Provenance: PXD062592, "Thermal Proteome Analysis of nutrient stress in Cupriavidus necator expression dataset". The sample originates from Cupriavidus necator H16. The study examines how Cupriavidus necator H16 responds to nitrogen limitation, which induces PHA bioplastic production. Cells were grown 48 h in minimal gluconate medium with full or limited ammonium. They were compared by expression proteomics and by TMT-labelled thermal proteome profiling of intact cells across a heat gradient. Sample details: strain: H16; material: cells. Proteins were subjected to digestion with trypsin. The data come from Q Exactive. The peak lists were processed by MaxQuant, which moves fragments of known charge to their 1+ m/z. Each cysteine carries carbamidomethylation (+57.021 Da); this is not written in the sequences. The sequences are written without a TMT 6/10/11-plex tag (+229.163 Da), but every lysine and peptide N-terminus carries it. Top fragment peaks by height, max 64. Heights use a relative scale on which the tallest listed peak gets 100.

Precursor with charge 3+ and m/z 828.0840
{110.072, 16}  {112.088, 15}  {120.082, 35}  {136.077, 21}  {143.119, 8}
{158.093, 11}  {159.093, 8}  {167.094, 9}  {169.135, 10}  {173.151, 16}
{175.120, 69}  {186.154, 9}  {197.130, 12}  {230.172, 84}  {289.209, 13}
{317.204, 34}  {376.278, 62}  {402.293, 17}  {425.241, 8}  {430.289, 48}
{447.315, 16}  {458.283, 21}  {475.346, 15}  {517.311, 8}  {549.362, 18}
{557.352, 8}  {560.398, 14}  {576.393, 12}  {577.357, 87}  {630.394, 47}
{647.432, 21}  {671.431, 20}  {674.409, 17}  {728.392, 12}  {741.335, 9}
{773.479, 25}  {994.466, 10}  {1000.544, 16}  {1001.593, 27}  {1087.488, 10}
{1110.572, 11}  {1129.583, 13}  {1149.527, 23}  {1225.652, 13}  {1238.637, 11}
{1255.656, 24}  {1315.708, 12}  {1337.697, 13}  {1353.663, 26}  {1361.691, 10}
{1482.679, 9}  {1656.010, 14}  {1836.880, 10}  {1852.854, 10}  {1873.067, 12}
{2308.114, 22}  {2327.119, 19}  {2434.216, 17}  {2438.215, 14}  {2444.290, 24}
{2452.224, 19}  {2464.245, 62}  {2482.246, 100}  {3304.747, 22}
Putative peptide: no confident match